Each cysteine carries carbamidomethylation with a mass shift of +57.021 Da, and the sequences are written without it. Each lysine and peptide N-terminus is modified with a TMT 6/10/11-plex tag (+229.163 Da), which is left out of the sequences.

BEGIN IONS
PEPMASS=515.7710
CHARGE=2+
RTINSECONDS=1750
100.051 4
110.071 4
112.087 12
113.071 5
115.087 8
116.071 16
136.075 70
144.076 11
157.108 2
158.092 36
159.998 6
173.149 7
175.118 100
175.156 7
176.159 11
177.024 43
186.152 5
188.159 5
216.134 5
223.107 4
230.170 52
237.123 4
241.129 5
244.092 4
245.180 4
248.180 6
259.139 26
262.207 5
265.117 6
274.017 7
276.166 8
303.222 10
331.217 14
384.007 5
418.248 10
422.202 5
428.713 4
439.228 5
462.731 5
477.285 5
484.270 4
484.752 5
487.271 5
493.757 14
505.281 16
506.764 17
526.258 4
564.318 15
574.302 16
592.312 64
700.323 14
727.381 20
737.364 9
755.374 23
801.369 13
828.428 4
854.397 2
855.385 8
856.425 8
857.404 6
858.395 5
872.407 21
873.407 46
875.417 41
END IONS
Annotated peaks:
y1 +R 175.12
y2 +T 276.17
y3 +Y 439.23
y4 +S 526.26
y6 +SS 700.32
b1 +T 331.22
b2 +S 418.25
b3 +S 505.28
b4 +S 592.31
b5 +Y 755.37
b6 +T 856.43
y1-H2O 157.11
y1-NH3 158.09
y2-NH3 259.14
y3-NH3 422.20
b3-H2O 487.27
b4-H2O 574.30
b5-H2O 737.36
a1 303.22
a3 477.29
a4 564.32
a5 727.38
a6 828.43
parent-H2O++ 506.76
internal YT-CO 237.12
internal YT 265.12
imm. R-NH3 112.09
imm. Y 136.08
intact tag 230.17
Candidate sequences: {"TSSSYTR": "99%"}
PTMs: only the fixed ones
Formula: C40[13C]4H72N11[15N]O16
Monoisotopic mass: 1029.5294 Da
Precursor error: -1.9 ppm
Explained intensity: 62%
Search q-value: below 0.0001
Protein match: Protein phosphatase 1 regulatory subunit 12A (Ppp1r12a, Q9DBR7)
Residues: 524-530
Precursor neutral mass: 1029.527 Da
Residues the ladder does not order: none

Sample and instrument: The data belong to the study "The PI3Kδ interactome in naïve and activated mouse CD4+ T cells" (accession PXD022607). Biological source: Mus musculus. Affinity purification of biotin-tagged PI3K p110δ from primary mouse CD4+ T cells, compared with control purifications from BirA-only mice, identifies the p110δ interactome. Purifications from unstimulated and TCR-stimulated cells were compared, and the interactome of naïve CD4+ T cells was compared with that of IL-2-expanded T cell blasts. Three independent experiments were TMT10plex-labelled and pooled. Sample details: material: CD4+ T cell blasts; extract: streptavidin affinity purification; mixed: p110δ-AviTag vs control pull-down, unstimulated vs TCR-stimulated. The proteins were cleaved with trypsin. Fragmentation: HCD; instrument: Q Exactive Plus.